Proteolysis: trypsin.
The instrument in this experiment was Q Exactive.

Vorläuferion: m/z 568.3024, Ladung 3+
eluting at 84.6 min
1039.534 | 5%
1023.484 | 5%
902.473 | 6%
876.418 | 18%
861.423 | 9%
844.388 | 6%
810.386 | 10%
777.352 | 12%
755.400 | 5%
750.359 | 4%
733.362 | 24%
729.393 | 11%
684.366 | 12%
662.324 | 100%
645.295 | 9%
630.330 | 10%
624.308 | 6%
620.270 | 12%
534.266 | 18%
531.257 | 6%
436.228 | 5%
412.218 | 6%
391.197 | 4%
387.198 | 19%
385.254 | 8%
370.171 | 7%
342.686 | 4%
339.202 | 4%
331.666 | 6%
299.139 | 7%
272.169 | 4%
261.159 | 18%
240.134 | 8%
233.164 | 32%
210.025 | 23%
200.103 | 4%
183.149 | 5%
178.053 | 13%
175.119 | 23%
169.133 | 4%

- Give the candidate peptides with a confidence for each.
  [-17.0265]-QKQYVVLQAQFPDR
ID confidence: 99%

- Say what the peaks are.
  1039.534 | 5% [unknown]
1023.484 | 5% [unknown]
902.473 | 6% [unknown]
876.418 | 18% [unknown]
861.423 | 9% [y7+]
844.388 | 6% [y7-NH3+]
810.386 | 10% [unknown]
777.352 | 12% [unknown]
755.400 | 5% [unknown]
750.359 | 4% [unknown]
733.362 | 24% [y6+]
729.393 | 11% [b6+]
684.366 | 12% [unknown]
662.324 | 100% [y5+]
645.295 | 9% [y5-NH3+]
630.330 | 10% [b5+]
624.308 | 6% [unknown]
620.270 | 12% [unknown]
534.266 | 18% [y4+]
531.257 | 6% [b4+]
436.228 | 5% [unknown]
412.218 | 6% [unknown]
391.197 | 4% [internal-QYV]
387.198 | 19% [y3+]
385.254 | 8% [unknown]
370.171 | 7% [y3-NH3+]
342.686 | 4% [unknown]
339.202 | 4% [unknown]
331.666 | 6% [y5++]
299.139 | 7% [unknown]
272.169 | 4% [unknown]
261.159 | 18% [unknown]
240.134 | 8% [b2+]
233.164 | 32% [unknown]
210.025 | 23% [unknown]
200.103 | 4% [internal-QA]
183.149 | 5% [unknown]
178.053 | 13% [unknown]
175.119 | 23% [y1+]
169.133 | 4% [unknown]
Likely interfering peptide: LFVDPENFR [z=2] - b2+ 261.159 | y3+ 436.228 | y6+ 777.352 | y7+ 876.418 | y8+ 1023.484